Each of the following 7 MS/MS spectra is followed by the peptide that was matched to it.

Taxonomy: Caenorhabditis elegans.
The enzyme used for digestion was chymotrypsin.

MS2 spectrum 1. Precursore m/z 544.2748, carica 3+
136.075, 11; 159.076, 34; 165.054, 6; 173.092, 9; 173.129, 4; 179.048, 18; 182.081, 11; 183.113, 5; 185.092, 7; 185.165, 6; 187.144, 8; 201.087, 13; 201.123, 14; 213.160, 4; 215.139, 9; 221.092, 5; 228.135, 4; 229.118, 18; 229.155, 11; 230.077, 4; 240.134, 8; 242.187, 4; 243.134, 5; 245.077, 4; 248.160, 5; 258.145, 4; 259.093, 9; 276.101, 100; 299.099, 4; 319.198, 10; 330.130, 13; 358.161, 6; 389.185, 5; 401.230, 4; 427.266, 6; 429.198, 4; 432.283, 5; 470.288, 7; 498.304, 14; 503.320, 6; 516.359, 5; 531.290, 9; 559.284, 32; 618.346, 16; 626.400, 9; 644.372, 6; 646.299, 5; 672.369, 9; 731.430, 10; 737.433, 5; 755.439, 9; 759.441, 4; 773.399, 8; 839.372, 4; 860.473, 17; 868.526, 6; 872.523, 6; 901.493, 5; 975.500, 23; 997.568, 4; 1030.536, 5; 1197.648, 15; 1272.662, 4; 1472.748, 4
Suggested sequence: SAAEEIEKAGGKALPC(cam) - near certain
Elemental formula: C68H115N19O25S
Precursor mass error: -0.4 ppm
From protein: Hydroxysteroid dehydrogenase-like protein 2 (dhs-6, Q09979)
Location: 55-70
Species: Caenorhabditis elegans
Labelled peaks: 159.076 [b2+], 179.048 [y1+], 276.101 [y2+], 330.130 [internal AEE], 389.185 [y3+], 773.399 [y8+], 901.493 [y9+], 1030.536 [y10+], 1272.662 [y12+], 1472.748 [y14+]

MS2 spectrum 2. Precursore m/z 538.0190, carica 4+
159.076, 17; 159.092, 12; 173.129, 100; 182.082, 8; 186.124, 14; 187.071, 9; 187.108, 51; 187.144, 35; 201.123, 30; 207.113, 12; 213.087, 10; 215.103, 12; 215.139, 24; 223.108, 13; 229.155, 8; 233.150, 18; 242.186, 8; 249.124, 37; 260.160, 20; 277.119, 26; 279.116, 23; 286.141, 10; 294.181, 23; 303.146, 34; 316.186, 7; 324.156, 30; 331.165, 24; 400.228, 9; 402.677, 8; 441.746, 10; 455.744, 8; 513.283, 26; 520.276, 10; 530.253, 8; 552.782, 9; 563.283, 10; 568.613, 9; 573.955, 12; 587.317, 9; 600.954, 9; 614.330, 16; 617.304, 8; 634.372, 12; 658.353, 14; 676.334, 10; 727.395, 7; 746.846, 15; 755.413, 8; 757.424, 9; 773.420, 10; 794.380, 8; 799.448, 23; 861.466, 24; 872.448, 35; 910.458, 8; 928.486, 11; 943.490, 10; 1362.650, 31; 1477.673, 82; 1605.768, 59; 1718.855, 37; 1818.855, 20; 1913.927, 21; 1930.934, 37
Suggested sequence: SLETLKDEEENRRIC(cam)GSL - near certain
Elemental formula: C87H149N27O34S
Precursor mass error: -0.6 ppm
From protein: Synaptonemal complex protein 4 (syp-4, Q9N5K3)
Location: 241-258
Species: Caenorhabditis elegans
Labelled peaks: 173.129 [a2+], 201.123 [b2+], 552.782 [y9++], 617.304 [y10++], 794.380 [y13-H2O++], 861.466 [y7+], 910.458 [y15++], 1362.650 [y11+], 1477.673 [y12+], 1605.768 [y13+], 1718.855 [y14+], 1930.934 [b16+]

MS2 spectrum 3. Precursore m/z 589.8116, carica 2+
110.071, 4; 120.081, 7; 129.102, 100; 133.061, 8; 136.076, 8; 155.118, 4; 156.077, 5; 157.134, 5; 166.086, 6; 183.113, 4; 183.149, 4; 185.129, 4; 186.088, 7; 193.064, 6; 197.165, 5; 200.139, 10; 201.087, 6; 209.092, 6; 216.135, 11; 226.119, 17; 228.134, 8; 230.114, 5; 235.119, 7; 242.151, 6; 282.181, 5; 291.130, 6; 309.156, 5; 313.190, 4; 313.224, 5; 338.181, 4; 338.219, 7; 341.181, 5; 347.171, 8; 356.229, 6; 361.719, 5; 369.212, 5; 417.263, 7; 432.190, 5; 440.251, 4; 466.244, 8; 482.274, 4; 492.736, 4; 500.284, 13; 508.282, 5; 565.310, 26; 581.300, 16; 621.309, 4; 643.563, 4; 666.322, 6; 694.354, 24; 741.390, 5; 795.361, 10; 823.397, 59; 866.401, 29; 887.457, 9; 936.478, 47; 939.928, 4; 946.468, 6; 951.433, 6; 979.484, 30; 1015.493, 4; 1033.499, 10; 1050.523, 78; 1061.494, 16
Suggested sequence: KNIEEVRQY - near certain
Elemental formula: C51H83N15O17
Precursor mass error: -0.4 ppm
From protein: T-complex protein 1 subunit theta (cct-8, Q9N358)
Location: 154-162
Species: Caenorhabditis elegans
Labelled peaks: 136.076 [immonium Y], 200.139 [internal NI-CO], 226.119 [b2-NH3+], 228.134 [internal NI], 338.219 [b3-H2O+], 356.229 [b3+], 466.244 [y3+], 565.310 [y4+], 581.300 [parent-NH3++], 694.354 [y5+], 823.397 [y6+], 936.478 [y7+], 1033.499 [y8-NH3+], 1050.523 [y8+]

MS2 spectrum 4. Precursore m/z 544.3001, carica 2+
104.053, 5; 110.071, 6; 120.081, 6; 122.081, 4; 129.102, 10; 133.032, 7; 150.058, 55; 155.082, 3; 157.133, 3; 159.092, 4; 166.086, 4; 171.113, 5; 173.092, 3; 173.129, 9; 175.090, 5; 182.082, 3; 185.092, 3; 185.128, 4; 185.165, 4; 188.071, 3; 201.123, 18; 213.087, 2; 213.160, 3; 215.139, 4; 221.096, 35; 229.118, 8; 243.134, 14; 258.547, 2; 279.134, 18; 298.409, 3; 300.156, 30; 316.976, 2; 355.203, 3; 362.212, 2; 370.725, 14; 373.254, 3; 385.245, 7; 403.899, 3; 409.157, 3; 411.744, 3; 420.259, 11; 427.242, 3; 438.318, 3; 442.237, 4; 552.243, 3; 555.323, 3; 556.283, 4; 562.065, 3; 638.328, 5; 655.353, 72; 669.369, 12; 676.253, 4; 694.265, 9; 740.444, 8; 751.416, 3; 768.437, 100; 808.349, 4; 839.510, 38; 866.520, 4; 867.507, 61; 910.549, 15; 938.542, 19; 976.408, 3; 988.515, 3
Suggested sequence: VNGRLDLVAM - near certain
Elemental formula: C46H82N14O14S
Precursor mass error: +0.1 ppm
From protein: Large ribosomal subunit protein mL37 (mrpl-37, O18199)
Location: 358-367
Species: Caenorhabditis elegans
Labelled peaks: 104.053 [immonium M], 150.058 [y1+], 171.113 [internal VA], 185.165 [internal LV-CO], 201.123 [internal LD-CO], 213.160 [internal LV], 221.096 [y2+], 229.118 [internal LD], 427.242 [b4+], 638.328 [b6-NH3+], 655.353 [b6+], 740.444 [a7+], 751.416 [b7-NH3+], 768.437 [b7+], 839.510 [a8+], 867.507 [b8+], 910.549 [a9+], 938.542 [b9+]

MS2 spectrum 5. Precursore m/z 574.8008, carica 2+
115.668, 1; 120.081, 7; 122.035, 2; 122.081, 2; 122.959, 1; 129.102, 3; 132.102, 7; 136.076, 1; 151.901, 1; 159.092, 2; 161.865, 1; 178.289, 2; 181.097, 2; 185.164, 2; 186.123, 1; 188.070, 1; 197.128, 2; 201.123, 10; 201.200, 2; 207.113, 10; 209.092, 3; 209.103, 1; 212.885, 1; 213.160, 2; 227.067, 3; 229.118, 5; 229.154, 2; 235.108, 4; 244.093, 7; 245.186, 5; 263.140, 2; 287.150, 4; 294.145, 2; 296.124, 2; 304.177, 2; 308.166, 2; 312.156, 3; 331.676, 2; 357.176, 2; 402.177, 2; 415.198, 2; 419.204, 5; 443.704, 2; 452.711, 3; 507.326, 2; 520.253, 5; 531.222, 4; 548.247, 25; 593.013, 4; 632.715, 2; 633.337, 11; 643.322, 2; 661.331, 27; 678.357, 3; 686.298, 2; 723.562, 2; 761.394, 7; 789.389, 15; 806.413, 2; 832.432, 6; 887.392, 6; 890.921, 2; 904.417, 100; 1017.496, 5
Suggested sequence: FRDEIQDLL - near certain
Elemental formula: C51H81N13O17
Precursor mass error: -0.3 ppm
From protein: Mitochondrial Ribosomal Protein, Small (mrps-22, Q9U3Q0)
Location: 309-317
Species: Caenorhabditis elegans
Labelled peaks: 120.081 [immonium F], 132.102 [y1+], 201.123 [internal DL-CO], 229.118 [internal DL], 244.093 [internal QD], 245.186 [y2+], 287.150 [b2-NH3+], 304.177 [b2+], 357.176 [internal IQD], 402.177 [b3-NH3+], 419.204 [b3+], 443.704 [b7-H2O++], 452.711 [b7++], 520.253 [a4+], 531.222 [b4-NH3+], 548.247 [b4+], 633.337 [a5+], 643.322 [b5-H2O+], 661.331 [b5+], 761.394 [a6+], 789.389 [b6+], 887.392 [b7-NH3+], 904.417 [b7+], 1017.496 [b8+]

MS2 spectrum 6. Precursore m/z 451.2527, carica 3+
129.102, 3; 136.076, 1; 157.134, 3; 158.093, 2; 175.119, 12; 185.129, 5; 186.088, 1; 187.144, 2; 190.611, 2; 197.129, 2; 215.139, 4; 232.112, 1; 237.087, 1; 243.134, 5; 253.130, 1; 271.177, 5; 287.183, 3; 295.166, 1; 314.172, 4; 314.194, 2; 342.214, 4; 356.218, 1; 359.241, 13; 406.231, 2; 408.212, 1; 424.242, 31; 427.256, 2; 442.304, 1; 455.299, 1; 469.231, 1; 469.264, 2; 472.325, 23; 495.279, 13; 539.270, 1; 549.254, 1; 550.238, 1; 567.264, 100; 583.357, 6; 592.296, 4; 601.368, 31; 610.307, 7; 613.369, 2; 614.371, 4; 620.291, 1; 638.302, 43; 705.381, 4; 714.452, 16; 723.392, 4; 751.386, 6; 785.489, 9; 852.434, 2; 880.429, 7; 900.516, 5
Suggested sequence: RGTHDALEIAIR - near certain
Elemental formula: C57H98N20O18
Precursor mass error: -0.4 ppm
From protein: Peptidase M24 domain-containing protein (CELE_W08E12.7, Q9N5B3)
Location: 155-166
Species: Caenorhabditis elegans
Labelled peaks: 157.134 [internal AL-CO], 158.093 [b3++], 175.119 [y1+], 185.129 [internal AL], 215.139 [internal LE-CO], 243.134 [internal LE], 271.177 [y2-NH3+], 287.183 [a3+], 314.172 [internal ALE], 342.214 [y3-NH3+], 356.218 [internal LEI], 359.241 [y3+], 427.256 [internal ALEI], 455.299 [y4-NH3+], 472.325 [y4+], 539.270 [a5+], 549.254 [b5-H2O+], 550.238 [b5-NH3+], 567.264 [b5+], 583.357 [y5-H2O+], 601.368 [y5+], 610.307 [a6+], 620.291 [b6-H2O+], 638.302 [b6+], 714.452 [y6+], 723.392 [a7+], 751.386 [b7+], 785.489 [y7+], 852.434 [a8+], 880.429 [b8+], 900.516 [y8+]

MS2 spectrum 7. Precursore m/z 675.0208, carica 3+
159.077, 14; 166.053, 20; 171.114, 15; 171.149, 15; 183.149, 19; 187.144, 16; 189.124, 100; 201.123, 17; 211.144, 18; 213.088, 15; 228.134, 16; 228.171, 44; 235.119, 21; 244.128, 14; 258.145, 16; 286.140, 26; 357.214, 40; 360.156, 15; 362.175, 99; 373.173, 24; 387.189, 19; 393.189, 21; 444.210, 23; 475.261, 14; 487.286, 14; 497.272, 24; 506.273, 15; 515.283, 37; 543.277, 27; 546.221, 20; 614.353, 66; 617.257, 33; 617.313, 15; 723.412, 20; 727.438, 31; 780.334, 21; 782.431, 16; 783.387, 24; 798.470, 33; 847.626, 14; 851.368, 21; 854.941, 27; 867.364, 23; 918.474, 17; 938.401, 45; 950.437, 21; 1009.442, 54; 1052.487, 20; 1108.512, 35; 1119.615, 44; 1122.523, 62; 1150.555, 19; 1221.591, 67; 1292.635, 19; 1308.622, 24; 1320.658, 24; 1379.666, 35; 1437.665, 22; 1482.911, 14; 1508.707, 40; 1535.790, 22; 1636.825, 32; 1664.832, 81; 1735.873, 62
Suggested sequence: VKESAVIASPHPDFGEAVVA - near certain
Elemental formula: C91H143N23O29
Precursor mass error: -0.8 ppm
From protein: Fatty Acid CoA Synthetase family (acs-11, Q20264)
Location: 423-442
Species: Caenorhabditis elegans
Labelled peaks: 171.114 [y2-H2O+], 189.124 [y2+], 211.144 [b2-NH3+], 228.171 [b2+], 258.145 [b5++], 357.214 [b3+], 360.156 [internal PDF], 387.189 [internal ESAV], 393.189 [internal ASPH], 487.286 [a5+], 497.272 [b5-H2O+], 515.283 [b5+], 546.221 [internal PDFGE], 614.353 [b6+], 617.257 [internal PDFGEA], 727.438 [b7+], 798.470 [b8+], 1119.615 [b11+], 1535.790 [b15+], 1664.832 [b16+], 1735.873 [b17+]